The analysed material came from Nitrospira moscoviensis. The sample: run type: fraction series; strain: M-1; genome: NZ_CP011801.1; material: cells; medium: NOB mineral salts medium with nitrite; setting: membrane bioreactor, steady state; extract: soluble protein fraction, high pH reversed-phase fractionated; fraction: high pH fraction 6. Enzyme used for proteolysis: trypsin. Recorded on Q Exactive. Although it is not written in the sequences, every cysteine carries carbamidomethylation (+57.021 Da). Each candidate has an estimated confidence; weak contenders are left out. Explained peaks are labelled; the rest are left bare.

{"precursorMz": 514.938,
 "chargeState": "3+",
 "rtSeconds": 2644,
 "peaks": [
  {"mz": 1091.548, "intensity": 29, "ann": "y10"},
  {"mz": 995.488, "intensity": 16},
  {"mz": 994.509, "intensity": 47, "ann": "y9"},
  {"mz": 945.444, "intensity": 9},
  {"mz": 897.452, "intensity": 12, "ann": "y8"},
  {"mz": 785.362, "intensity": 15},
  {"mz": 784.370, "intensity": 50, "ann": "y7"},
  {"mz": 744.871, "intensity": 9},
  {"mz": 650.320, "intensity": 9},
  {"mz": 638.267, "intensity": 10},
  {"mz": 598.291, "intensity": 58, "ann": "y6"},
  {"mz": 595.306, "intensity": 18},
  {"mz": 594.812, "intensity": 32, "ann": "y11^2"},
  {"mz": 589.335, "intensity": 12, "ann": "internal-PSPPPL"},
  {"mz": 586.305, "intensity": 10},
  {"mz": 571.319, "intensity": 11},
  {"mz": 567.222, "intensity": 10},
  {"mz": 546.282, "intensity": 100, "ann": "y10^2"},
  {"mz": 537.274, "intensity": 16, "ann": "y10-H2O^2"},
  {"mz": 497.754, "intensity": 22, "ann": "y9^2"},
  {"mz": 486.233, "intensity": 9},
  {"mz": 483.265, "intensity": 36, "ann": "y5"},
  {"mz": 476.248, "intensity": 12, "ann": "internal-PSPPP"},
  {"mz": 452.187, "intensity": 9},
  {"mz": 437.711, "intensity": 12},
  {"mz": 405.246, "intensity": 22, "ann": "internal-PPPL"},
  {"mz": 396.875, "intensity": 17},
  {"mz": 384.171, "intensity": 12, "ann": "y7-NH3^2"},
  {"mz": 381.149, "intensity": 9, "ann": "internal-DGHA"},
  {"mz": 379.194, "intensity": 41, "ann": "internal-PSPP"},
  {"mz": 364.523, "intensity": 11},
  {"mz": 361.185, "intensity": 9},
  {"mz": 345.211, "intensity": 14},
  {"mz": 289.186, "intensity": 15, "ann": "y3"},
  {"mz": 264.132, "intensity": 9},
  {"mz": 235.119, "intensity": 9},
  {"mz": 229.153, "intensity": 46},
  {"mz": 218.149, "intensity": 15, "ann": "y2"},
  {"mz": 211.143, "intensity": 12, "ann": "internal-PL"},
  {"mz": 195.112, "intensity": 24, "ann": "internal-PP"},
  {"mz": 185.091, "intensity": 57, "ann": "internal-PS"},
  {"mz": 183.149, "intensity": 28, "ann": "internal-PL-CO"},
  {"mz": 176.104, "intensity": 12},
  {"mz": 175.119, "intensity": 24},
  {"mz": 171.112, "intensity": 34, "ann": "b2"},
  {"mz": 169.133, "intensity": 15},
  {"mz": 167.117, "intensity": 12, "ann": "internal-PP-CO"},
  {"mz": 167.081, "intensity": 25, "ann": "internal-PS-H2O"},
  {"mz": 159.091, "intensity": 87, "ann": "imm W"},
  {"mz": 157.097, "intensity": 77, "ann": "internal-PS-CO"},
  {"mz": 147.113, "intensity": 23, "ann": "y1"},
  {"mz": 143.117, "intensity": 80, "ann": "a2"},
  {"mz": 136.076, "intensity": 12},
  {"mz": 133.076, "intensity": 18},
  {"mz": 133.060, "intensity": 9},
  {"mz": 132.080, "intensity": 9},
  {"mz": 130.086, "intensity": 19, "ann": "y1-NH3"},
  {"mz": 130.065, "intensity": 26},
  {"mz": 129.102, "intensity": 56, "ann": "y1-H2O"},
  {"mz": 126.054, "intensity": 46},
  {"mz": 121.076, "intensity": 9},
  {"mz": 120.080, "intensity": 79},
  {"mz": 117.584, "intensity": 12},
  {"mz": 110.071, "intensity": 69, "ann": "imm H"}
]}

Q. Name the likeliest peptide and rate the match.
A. VAPSPPPLWDGHAAK (confident, 99%)